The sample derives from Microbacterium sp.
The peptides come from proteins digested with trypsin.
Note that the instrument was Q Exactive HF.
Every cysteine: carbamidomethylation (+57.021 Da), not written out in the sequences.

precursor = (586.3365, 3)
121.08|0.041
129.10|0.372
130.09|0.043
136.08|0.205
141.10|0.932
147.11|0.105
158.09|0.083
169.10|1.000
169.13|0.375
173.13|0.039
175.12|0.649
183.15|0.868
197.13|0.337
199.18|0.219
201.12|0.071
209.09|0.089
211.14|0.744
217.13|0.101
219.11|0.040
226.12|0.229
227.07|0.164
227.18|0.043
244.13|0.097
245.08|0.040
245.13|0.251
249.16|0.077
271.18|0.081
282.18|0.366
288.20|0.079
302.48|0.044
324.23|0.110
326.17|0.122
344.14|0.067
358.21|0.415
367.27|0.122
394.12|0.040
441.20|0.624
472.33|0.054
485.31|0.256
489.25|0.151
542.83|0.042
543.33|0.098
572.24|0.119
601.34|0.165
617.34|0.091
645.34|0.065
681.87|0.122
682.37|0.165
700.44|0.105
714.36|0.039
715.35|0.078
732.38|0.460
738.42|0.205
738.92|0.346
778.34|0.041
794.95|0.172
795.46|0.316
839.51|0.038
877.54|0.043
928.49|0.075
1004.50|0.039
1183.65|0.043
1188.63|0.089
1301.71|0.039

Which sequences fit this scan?
APLIYDDLRDLALLR
Confidence: 0.99
Other possibilities: none found

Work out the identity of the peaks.
175.12	y1
288.20	y2
472.33	y4
700.44	y6
485.31	y8++
542.83	y9++
681.87	y11++
738.42	y12++
794.95	y13++
169.10	b2
282.18	b3
158.09	y1-NH3
271.18	y2-NH3
839.51	y7-NH3
141.10	a2
324.23	int. PLI
344.14	int. DDL
394.12	int. YDD
136.08	immonium Y
738.92	y12++ M+1
795.46	y13++ M+1

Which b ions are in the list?
b2 and b3.

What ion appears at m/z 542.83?
At m/z 542.83 the ion is y9++, which denotes the last 9 residues (DLRDLALLR), charge 2+.